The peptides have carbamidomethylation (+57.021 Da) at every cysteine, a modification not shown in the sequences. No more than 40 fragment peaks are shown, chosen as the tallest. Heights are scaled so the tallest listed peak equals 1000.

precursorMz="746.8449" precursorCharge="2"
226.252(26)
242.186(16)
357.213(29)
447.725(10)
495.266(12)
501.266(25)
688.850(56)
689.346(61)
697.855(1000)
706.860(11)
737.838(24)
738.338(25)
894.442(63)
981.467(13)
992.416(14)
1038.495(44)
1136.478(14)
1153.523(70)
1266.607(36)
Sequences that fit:
1. KLDGSPNTSGPPS(ph)R | 60%
2. KLDGSPNTS(ph)GPPSR | 25%
3. KLDGSPNT(ph)SGPPSR | 5%
Too few site-determining ions to place the modification firmly.
Assignments for the first candidate: {"992.416": "y9", "1136.478": "y11 +GS", "242.186": "b2 +KL", "357.213": "b3 +D", "501.266": "b5 +GS", "495.266": "y5-H3PO4", "894.442": "y9-H3PO4", "447.725": "y9-H3PO4 2+", "981.467": "y10-H3PO4", "1038.495": "y11-H3PO4", "1153.523": "y12-H3PO4", "1266.607": "y13-H3PO4", "697.855": "precursor-H3PO4 2+", "737.838": "precursor-H2O 2+", "738.338": "precursor-H2O 2+ isotope"}

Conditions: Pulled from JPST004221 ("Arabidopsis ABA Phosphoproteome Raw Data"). This one is from Arabidopsis thaliana. Conditions of this sample: strain: Col-0; genotype: wild type; material: root; treatment: abscisic acid (ABA); dose: 50 µM; time: 0 min; extract: phosphopeptide enrichment (HAMMOC). The protein sample was treated with trypsin for digestion. The spectra come from Q Exactive, and fragmentation was by HCD.